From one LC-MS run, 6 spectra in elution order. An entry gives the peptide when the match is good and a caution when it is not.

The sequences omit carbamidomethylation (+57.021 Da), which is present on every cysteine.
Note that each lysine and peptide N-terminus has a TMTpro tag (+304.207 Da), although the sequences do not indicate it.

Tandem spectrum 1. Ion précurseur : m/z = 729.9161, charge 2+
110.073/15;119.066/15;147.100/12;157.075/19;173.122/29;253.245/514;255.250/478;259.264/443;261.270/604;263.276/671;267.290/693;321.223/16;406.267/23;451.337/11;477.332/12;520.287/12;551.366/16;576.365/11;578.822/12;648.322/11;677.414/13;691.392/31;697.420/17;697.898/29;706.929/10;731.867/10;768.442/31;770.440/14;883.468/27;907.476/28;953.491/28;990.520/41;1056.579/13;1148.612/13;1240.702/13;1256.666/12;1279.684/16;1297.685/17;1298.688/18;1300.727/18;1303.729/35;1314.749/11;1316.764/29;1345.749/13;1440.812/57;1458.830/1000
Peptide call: TVADSETK
Confidence: fairly confident
Modified residues: only the fixed ones | Formula: C50[13C]14H109N11[15N]4O22 | Monoisotopic mass: 1457.8223 Da | Backbone bonds with an ion: 4 of 7 | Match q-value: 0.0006
Peak assignments:
- 406.267: b_1
- 477.332: a_2
- 576.365: b_3
- 691.392: b_4
- 768.442: y_4
- 883.468: y_5
- 907.476: b_6
- 990.520: b_7-H2O
- 1458.830: precursor

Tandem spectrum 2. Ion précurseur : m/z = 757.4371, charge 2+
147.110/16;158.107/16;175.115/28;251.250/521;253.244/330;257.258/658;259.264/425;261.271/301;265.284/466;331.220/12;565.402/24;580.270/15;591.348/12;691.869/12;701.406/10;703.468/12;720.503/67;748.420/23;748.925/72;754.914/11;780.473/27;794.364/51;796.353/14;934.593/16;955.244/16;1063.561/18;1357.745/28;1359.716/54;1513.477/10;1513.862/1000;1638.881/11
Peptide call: CDVDIRK
Confidence: fairly confident
Modified residues: only the fixed ones | Formula: C52[13C]14H114N14[15N]4O19S | Monoisotopic mass: 1512.8579 Da | Backbone bonds with an ion: 2 of 6 | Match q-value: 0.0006
Peak assignments:
- 580.270: b_2
- 720.503: y_3
- 748.925: precursor-NH3++
- 794.364: b_4
- 934.593: y_5
- 1513.862: precursor

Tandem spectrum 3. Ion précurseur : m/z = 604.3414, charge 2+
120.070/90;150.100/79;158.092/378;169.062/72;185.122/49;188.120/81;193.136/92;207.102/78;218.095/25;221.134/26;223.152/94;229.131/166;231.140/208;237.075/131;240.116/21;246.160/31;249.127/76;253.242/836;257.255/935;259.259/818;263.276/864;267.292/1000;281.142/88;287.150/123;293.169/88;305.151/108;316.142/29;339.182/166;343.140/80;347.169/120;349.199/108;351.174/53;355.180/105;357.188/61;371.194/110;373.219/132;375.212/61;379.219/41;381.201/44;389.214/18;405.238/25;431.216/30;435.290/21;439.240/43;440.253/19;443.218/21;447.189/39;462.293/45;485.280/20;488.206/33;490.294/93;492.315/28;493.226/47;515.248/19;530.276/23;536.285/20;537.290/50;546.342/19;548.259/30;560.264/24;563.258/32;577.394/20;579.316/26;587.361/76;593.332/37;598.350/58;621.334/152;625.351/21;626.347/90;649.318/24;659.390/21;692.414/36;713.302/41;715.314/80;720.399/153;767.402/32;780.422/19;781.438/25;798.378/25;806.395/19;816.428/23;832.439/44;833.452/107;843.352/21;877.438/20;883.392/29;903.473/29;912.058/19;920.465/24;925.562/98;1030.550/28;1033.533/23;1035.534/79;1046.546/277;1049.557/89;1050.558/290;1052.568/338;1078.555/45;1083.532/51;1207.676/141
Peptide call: ANMVLEAR
Confidence: fairly confident
Modified residues: only the fixed ones | Formula: C45[13C]7H91N13[15N]2O15S | Monoisotopic mass: 1206.6715 Da | Backbone bonds with an ion: 5 of 7 | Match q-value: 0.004
Peak assignments:
- 158.092: y_1-NH3
- 229.131: y_2-NH3
- 246.160: y_2
- 357.188: y_3-H2O
- 462.293: a_2
- 490.294: b_2
- 587.361: y_5
- 593.332: a_3
- 621.334: b_3
- 692.414: a_4
- 720.399: b_4
- 832.439: y_7
- 1207.676: precursor

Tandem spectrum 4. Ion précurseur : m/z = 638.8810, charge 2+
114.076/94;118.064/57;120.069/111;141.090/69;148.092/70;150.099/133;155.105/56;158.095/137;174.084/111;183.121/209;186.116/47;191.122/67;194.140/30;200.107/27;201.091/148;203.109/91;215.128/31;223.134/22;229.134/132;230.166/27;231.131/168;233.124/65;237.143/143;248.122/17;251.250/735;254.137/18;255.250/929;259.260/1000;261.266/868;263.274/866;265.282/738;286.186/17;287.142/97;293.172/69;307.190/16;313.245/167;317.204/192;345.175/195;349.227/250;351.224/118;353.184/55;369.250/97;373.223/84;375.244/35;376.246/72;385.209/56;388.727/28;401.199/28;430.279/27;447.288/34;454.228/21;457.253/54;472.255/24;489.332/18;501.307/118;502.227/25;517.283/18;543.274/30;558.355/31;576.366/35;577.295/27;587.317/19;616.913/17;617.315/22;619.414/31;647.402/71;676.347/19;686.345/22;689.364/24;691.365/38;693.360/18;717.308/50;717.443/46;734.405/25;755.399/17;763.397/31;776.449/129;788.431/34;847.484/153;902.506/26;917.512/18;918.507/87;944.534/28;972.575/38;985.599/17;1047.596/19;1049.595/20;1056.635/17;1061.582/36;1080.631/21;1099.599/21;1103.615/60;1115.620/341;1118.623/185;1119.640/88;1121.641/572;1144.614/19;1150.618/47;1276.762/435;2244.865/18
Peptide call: ALSAEAALAR
Confidence: fairly confident
Modified residues: only the fixed ones | Formula: C49[13C]7H98N14[15N]2O17 | Monoisotopic mass: 1275.7471 Da | Backbone bonds with an ion: 7 of 9 | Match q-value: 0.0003
Peak assignments:
- 158.095: y_1-NH3
- 229.134: y_2-NH3
- 376.246: b_1
- 430.279: y_4
- 489.332: b_2
- 501.307: y_5
- 558.355: b_3-H2O
- 576.366: b_3
- 647.402: b_4
- 776.449: b_5
- 788.431: y_8
- 847.484: b_6
- 918.507: b_7

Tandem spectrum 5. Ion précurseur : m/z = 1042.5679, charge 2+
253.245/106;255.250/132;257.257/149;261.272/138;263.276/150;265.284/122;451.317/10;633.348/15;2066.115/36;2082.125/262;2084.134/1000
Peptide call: VNDVCTNGQDLIK
Confidence: tentative
Peak assignments:
- 451.317: y_1
- 633.348: b_3
- 2084.134: precursor

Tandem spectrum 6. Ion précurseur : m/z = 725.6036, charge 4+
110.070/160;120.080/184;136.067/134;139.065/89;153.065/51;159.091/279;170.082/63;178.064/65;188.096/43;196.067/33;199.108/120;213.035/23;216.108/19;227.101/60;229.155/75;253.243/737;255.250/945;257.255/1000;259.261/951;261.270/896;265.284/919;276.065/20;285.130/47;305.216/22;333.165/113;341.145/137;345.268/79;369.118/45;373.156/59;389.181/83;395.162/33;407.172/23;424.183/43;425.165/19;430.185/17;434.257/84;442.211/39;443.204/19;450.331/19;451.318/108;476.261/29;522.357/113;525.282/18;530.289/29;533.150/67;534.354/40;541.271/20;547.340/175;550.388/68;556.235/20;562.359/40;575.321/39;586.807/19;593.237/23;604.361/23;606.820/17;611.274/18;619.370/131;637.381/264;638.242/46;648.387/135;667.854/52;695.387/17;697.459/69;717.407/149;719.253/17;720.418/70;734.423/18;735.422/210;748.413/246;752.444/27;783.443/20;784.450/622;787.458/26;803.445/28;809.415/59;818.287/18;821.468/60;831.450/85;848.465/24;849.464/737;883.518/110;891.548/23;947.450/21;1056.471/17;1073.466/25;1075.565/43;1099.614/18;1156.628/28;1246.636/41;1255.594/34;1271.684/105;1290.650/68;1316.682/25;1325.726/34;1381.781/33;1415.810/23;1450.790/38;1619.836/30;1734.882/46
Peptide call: VGTGEPCCDWVGEEGAGHFVK
Confidence: fairly confident
Modified residues: only the fixed ones | Formula: C114[13C]14H193N29[15N]4O39S2 | Monoisotopic mass: 2898.3926 Da | Backbone bonds with an ion: 10 of 20 | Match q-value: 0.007
Peak assignments:
- 110.070: immonium H
- 120.080: immonium F
- 159.091: immonium W
- 305.216: cleaved tag
- 451.318: y_1
- 534.354: a_3
- 550.388: y_2
- 562.359: b_3
- 619.370: b_4
- 667.854: y_10++
- 697.459: y_3
- 720.418: a_5
- 748.413: b_5
- 891.548: y_5
- 1316.682: y_10-H2O
- 1619.836: y_12
- 1734.882: y_13

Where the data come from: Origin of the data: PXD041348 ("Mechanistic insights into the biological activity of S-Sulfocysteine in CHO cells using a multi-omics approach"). Sample species: Cricetulus griseus. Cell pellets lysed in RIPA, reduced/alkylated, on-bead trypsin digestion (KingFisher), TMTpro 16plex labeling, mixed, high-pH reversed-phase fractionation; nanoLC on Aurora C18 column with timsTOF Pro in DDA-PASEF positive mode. The sample: run type: fraction series; strain: CHO-K1 GS; material: cells; extract: tryptic peptides, high pH reversed-phase fraction; fraction: fraction 2. Digest: trypsin. Which instrument? timsTOF Pro.